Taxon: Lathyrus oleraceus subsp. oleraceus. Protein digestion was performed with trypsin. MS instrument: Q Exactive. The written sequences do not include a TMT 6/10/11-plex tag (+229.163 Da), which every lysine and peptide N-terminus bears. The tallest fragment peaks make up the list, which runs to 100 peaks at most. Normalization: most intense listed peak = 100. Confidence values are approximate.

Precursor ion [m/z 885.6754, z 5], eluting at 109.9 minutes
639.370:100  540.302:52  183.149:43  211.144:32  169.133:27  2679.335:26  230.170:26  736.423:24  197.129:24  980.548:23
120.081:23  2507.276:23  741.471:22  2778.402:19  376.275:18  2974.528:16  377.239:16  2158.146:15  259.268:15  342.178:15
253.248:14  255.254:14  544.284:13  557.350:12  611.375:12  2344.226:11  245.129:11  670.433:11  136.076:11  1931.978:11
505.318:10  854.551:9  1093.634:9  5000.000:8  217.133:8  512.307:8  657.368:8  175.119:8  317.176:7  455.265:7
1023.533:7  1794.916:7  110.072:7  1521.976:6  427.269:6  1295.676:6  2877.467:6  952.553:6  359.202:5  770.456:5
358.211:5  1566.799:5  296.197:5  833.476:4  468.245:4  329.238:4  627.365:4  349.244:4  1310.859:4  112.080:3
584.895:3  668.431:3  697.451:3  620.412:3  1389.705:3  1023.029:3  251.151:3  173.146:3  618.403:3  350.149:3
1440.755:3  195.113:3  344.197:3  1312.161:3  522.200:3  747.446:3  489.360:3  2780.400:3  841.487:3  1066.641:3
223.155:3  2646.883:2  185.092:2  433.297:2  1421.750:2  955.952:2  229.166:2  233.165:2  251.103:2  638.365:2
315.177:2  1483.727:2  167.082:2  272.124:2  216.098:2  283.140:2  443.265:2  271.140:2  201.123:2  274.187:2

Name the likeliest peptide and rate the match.
1. FYVPPFLPIFPVVGDYWILHLDRDYQYALIGQPSR [99%]

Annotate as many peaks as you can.
110.072 [imm H], 120.081 [imm F], 136.076 [imm Y], 167.082 [int. PS-H2O], 169.133 [int. VP-CO], 175.119 [y1], 183.149 [int. LP-CO], 185.092 [int. PS], 195.113 [int. PP], 197.129 [int. VP], 211.144 [int. LP], 217.133 [int. PF-CO], 223.155 [int. LH-CO], 230.170 [intact tag], 245.129 [int. PF], 251.151 [int. LH], 272.124 [int. VGD], 283.140 [int. GQP], 296.197 [int. PVV], 342.178 [y3-NH3], 344.197 [int. FPV], 349.244 [a1], 350.149 [int. YW], 358.211 [int. PFL], 359.202 [y3], 377.239 [b1], 443.265 [int. FPVV], 455.265 [int. PPFL], 468.245 [int. PVVGD], 512.307 [a2], 522.200 [int. GDYW], 540.302 [b2], 544.284 [y5], 611.375 [a3], 639.370 [b3], 657.368 [y6], 736.423 [b4], 770.456 [y7], 833.476 [b5], 841.487 [y8], 952.553 [a6], 980.548 [b6], 1023.029 [y17++], 1023.533 [y17++ iso1], 1093.634 [b7], 1295.676 [y11], 1389.705 [y23++], 1566.799 [y13], 1794.916 [y15], 1931.978 [y16], 2158.146 [y18], 2344.226 [y19], 2507.276 [y20], 2679.335 [y22], 2778.402 [y23], 2877.467 [y24], 2974.528 [y25]

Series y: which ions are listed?
y1, y3, y5, y6, y7, y8, y11, y13, y15, y16, y17, y18, y19, y20, y22, y23, y24 and y25.

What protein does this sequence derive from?
Lipocalin/cytosolic fatty-acid binding domain-containing protein (KIW84_040233, A0A9D4X6I8, Pisum sativum), residues 86 to 120.

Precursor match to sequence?
Calculated m/z 885.6753 implies an error of +0.1 ppm.